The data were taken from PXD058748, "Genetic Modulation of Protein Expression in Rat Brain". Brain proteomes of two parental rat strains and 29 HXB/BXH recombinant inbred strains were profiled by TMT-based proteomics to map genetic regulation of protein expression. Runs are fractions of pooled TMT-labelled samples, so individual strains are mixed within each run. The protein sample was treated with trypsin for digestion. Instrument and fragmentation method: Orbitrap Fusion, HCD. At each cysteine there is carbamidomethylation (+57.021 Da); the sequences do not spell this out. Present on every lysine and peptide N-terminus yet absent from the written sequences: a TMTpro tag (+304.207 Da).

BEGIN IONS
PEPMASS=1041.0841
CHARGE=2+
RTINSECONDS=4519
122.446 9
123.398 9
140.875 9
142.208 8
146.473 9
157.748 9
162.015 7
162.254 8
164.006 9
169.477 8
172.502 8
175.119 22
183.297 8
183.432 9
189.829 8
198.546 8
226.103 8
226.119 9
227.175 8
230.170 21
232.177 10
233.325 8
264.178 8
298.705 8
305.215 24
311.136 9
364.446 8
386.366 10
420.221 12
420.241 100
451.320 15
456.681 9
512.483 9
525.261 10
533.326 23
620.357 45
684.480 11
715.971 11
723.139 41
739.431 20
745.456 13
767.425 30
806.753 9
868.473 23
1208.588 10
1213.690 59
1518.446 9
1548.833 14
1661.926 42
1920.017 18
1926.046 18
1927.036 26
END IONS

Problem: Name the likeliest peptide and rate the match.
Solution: DLSFTPNGSLILVSASR
Confidence in the match: 0.99

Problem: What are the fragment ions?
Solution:
- 175.119: y1
- 227.175: LI internal
- 305.215: whole tag
- 420.221: y4
- 420.241: b1
- 533.326: b2
- 620.357: b3
- 739.431: a4
- 745.456: y7
- 767.425: b4
- 868.473: b5
- 1213.690: y12
- 1548.833: y15

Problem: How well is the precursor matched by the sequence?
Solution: Expected m/z 1041.0817; deviation +2.3 ppm.